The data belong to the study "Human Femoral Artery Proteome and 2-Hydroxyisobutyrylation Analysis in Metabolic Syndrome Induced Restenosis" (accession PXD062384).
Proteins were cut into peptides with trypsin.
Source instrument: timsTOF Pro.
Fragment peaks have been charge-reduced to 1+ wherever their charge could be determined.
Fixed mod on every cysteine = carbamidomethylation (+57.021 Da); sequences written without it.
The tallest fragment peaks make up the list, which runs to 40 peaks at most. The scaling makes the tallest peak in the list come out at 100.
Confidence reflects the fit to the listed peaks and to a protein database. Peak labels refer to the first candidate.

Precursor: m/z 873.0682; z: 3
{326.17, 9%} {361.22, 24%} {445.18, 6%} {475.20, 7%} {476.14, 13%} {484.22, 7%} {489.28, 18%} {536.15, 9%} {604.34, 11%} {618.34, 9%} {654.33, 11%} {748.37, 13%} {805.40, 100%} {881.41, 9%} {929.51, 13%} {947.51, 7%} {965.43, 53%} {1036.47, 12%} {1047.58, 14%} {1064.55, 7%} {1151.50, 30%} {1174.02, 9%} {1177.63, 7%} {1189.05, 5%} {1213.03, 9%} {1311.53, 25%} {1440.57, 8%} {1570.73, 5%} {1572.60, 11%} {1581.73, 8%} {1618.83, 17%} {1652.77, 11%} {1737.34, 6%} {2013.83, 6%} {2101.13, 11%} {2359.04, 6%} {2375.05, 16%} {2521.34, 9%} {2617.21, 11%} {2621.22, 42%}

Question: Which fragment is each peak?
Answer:
y3: 361.22
y4: 489.28
y6: 748.37
y7: 805.40
y8: 965.43
y9: 1036.47
y10: 1151.50
y11: 1311.53
y12: 1440.57
y17: 2013.83
y20: 2375.05
b5: 604.34
b8: 947.51
b10: 1177.63
b13: 1581.73
b14: 1652.77
b3-H2O: 326.17
b8-H2O: 929.51
b21-H2O^2+: 1213.03
internal-MQQS: 475.20
internal-MECD: 536.15

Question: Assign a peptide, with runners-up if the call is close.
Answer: EITFLKNTVMECDACGMQQSVR
Assignment confidence: 99%
Not ruled out: n/a